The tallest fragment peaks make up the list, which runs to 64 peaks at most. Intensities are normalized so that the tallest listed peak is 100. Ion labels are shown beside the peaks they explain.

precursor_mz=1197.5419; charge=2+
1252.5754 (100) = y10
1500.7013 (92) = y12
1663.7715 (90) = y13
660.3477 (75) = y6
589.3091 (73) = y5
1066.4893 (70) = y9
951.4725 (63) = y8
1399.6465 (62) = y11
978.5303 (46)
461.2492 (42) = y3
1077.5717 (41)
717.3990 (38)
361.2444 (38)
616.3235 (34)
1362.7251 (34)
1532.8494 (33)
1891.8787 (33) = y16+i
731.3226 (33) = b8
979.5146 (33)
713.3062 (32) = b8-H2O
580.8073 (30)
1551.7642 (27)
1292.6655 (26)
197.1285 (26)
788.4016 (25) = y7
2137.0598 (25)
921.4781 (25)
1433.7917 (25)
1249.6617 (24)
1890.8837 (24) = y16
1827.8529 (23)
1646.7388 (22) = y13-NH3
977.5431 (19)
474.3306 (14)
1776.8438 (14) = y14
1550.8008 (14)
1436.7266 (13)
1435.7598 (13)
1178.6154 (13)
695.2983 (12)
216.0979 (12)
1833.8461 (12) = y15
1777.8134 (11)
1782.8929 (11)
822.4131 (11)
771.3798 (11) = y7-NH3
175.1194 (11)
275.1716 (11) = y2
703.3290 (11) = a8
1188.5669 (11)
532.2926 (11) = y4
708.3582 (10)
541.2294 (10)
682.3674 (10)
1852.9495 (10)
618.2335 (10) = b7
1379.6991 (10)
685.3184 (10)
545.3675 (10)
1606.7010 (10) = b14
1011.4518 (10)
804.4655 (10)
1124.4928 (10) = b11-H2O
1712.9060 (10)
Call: ATSDEGGLYTFWDYQAGAWQK - high
Mods: none | Molecular formula: C110H148N26O35 | Source protein: Exodeoxyribonuclease III (xth, A0ABX6EHQ1) | Protein positions: 195-215 | Neutral mass: 2393.069 Da | Order not shown by the fragments: A1-E5, Q20-K21

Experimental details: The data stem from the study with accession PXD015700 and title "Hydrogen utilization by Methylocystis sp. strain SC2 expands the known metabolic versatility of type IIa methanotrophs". This one is from Methylocystis hydrogenophila. Conditions of this sample: strain: SC2; material: cells. Proteins were cut into peptides with trypsin. Instrument of acquisition: Q Exactive.